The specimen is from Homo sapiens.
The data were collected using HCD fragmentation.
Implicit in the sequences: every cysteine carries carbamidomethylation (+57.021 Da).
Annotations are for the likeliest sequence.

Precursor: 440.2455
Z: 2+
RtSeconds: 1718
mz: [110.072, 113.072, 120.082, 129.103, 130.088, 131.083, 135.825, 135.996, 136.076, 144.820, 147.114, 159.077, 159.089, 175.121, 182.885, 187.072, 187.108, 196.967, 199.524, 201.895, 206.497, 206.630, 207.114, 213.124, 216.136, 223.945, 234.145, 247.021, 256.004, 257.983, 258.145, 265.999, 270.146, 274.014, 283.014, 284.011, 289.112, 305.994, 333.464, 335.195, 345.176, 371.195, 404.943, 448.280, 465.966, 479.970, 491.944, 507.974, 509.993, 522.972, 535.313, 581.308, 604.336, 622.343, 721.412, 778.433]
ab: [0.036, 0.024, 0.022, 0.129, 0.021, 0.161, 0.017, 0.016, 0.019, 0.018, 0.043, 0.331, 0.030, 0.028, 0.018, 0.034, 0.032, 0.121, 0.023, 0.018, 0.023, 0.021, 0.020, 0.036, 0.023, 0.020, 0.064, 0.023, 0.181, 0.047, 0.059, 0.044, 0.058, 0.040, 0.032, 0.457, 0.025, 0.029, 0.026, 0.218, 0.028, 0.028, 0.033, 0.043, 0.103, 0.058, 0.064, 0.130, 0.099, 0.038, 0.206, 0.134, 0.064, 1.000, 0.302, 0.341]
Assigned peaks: 147.114 y1 +K; 234.145 y2 +S; 335.195 y3 +T; 448.280 y4 +L; 535.313 y5 +S; 622.343 y6 +S; 721.412 y7 +V; 778.433 y8 +G; 159.077 b2 +TG; 258.145 b3 +V; 345.176 b4 +S; 129.103 y1-18; 130.088 y1-17; 216.136 y2-18; 604.336 y6-18; 131.083 a2; 187.108 VS internal
Putative IDs:
1. TGVSSLTSK (prob. 0.99)
Formula: C36H66N10O15 | Error: +6.3 ppm | Intensity explained: 58% | Cleavages seen: 8 of 8 | Stretches of unproven order: none